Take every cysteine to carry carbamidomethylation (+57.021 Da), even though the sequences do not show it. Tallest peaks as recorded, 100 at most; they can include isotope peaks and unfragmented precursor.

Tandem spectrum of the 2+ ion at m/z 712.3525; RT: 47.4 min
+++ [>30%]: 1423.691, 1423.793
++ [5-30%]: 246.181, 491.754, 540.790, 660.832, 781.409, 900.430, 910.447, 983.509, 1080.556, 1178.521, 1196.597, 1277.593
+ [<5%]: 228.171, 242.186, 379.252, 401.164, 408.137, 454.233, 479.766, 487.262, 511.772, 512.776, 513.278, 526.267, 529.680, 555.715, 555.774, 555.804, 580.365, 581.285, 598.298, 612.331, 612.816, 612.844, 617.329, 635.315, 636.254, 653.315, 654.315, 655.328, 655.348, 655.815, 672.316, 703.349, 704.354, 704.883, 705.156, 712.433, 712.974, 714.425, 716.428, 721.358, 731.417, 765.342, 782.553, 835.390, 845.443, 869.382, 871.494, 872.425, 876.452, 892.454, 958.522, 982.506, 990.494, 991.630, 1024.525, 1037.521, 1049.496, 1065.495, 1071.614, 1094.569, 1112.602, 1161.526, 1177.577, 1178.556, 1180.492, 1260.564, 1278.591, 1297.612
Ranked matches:
1. DIDGLEKEYDVK [confident]
Modified residues: none | Mass error: +1.8 ppm | Protein match: YceI-like domain-containing protein (SAMN05444388_10347, A0A1M5KE98) | Position in protein: 105-116 | Species: Flavobacterium johnsoniae | Measured neutral mass: 1422.690 Da | Order not fixed by the main ion series: D1-I2, Y9-D10
Labelled peaks: 228.171: y2-H2O; 246.181: y2; 401.164: b4; 408.137: internal EYD; 598.298: y10 2+; 653.315: y5; 703.349: prec-H2O 2+; 781.409: y6; 900.430: b8; 910.447: y7; 1080.556: y9; 1177.577: y10-H2O; 1178.521: b10; 1178.556: y10-NH3; 1260.564: b11-NH3; 1277.593: b11; 1278.591: b11 13C; 1423.691: prec

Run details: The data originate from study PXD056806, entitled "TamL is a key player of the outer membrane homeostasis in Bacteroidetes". Organism: Flavobacterium johnsoniae. Recorded for this sample: medium: CYE medium. Protease used: trypsin. What were the spectra measured on? timsTOF Pro.